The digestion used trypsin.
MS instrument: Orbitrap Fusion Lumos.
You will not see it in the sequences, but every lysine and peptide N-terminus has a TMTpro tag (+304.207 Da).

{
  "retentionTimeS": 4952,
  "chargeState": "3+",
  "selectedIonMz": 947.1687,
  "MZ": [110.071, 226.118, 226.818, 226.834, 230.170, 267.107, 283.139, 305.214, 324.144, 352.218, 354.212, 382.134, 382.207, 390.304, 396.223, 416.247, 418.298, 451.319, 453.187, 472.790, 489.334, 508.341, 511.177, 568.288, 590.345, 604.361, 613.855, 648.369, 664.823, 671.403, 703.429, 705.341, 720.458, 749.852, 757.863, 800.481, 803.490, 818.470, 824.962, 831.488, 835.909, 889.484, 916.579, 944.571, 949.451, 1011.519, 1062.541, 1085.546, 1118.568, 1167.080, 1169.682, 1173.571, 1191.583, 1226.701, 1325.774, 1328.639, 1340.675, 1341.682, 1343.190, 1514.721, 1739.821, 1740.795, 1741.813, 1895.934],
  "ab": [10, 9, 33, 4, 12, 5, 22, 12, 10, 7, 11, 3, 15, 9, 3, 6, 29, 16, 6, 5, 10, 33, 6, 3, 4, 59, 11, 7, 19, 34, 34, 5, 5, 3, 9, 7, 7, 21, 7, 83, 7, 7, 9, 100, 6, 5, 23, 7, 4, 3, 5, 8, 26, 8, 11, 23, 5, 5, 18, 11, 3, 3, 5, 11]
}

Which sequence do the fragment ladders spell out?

Precursor (3+) at m/z 947.1687: neutral mass 2838.484 Da.

y series | from C-terminus | start H2O + H+ (19.018):
y1 451.319: +432.301 = K(+304.21)
y2 508.341: +57.022 = G
y3 671.403: +163.062 = Y
y4 818.470: +147.067 = F
y6 1062.541: +244.071 = a mass that would fit D + E, or M(+15.99) + P
y7 1191.583: +129.042 = E
y8 1328.639: +137.056 = H
y9 1514.721: +186.082 = W
y ion 1895.934: +381.213 = residues left unassigned
From the final y ion to the full peptide (MH+): 943.56 = residues left unassigned

With a proton (1.007) as the starting point, the b ladder from the N-terminus reads:
b1 418.298: +417.291 = L/I with the terminal +304.21
b2 489.334: +71.036 = A
b3 604.361: +115.027 = D
b4 703.429: +99.068 = V
b5 831.488: +128.059 = Q
b6 944.571: +113.083 = L/I
b8 1169.682: +225.111 = a mass that would fit P + Q
b9 1226.701: +57.019 = G
b10 1325.774: +99.073 = V

So far the sequence reads LADVQL<225.111>GVWHE<244.071>FYGK, with masses in place of the unread parts. Leu and Ile weigh the same, so both are written L.

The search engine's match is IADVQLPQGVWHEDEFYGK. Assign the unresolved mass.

225.111: PQ, 225.111 by calculation
244.071: DE, 244.070 by calculation
Calculated mass 2838.484 Da; observed 2838.484 Da.

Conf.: very strong, 99%
Ion assignments: 110.071 (immonium H) | 226.118 (int. PQ) | 267.107 (int. HE) | 283.139 (int. PQG) | 305.214 (intact tag) | 324.144 (int. WH) | 382.134 (int. HED) | 382.207 (int. PQGV) | 390.304 (a1) | 396.223 (int. LPQG) | 418.298 (b1) | 451.319 (y1) | 453.187 (int. WHE) | 489.334 (b2) | 508.341 (y2) | 511.177 (int. HEDE) | 568.288 (int. PQGVW) | 604.361 (b3) | 664.823 (y8^2) | 671.403 (y3) | 703.429 (b4) | 705.341 (int. PQGVWH) | 757.863 (y9^2) | 803.490 (a5) | 818.470 (y4) | 824.962 (b12^2) | 831.488 (b5) | 835.909 (y11^2) | 889.484 (b13^2) | 916.579 (a6) | 944.571 (b6) | 1011.519 (b15^2) | 1062.541 (y6) | 1118.568 (y16^2) | 1167.080 (y17-H2O^2) | 1169.682 (b8) | 1173.571 (y7-H2O) | 1191.583 (y7) | 1226.701 (b9) | 1325.774 (b10) | 1328.639 (y8) | 1514.721 (y9) | 1895.934 (y13)